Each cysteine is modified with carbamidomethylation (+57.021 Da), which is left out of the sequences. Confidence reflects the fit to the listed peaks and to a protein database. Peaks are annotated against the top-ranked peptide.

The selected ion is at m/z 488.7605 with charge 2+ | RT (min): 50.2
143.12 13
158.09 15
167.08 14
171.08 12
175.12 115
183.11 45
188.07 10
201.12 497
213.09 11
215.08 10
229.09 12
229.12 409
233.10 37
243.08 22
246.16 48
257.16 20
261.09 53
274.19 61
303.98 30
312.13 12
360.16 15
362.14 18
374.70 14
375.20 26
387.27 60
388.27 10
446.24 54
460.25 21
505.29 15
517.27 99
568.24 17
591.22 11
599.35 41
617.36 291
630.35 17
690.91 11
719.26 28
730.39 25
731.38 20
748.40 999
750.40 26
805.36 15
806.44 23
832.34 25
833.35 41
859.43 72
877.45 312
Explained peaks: {"y1-NH3+": 158.09, "y1+": 175.12, "a2+": 201.12, "b2+": 229.12, "internal-EM-CO": 233.10, "internal-EM-H2O": 243.08, "y2-NH3+": 257.16, "internal-EM": 261.09, "y2+": 274.19, "b3+": 360.16, "internal-MET": 362.14, "y6++": 374.70, "y3+": 387.27, "y5-H2O+": 599.35, "y5+": 617.36, "y6-H2O+": 730.39, "y6-NH3+": 731.38, "y6+": 748.40, "y7-H2O+": 859.43, "y7+": 877.45}
Interpretation: VEMETLVR
Certainty: confident
Modified residues: none | Mass error: +0.5 ppm | Bonds covered: 6 of 7 | Protein: Dihydropyrimidinase-related protein 5 (DPYSL5, A8E641) | Order taken from the database: E4-T5
Further peaks fit a co-eluting peptide: SSHYDELLAAEAR, charge 3, m/z 487.90; its peaks: y2+ 246.16, b3+ 312.13, y3+ 375.20, y4+ 446.24, y5+ 517.27, y6+ 630.35, b6+ 719.26, b7+ 832.34

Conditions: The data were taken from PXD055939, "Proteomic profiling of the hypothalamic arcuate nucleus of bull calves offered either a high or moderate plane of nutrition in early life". Derived from Bos taurus. Experimental condition: material: hypothalamic arcuate nucleus. The protease used was trypsin. Instrument: Q Exactive HF (fragmentation by HCD).